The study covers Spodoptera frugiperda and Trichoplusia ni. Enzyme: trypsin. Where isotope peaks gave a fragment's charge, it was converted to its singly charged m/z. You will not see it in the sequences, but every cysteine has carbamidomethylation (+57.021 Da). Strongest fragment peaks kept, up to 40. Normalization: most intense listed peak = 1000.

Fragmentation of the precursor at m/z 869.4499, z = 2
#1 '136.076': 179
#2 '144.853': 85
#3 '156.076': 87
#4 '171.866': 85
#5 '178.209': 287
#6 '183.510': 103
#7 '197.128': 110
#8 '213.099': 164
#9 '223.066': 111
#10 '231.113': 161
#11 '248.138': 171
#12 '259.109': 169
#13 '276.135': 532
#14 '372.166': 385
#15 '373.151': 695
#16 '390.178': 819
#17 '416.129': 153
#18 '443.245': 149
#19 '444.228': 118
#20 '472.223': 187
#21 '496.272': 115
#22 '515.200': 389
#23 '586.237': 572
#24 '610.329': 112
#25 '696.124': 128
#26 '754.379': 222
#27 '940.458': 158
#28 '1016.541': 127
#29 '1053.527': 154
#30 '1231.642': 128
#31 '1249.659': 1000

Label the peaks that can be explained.
y1 at 156.076; internal-VP at 197.128; y2 at 213.099; a2 at 248.138; b2-NH3 at 259.109; b2 at 276.135; b3-H2O at 372.166; b3-NH3 at 373.151; b3 at 390.178; b4-NH3 at 472.223; y8 at 754.379; y10 at 940.458; y11 at 1053.527; y13-H2O at 1231.642; y13 at 1249.659

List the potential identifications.
  QFNVPVIADGGIQSVGH 0.99

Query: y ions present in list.
y1, y2, y8, y10, y11 and y13.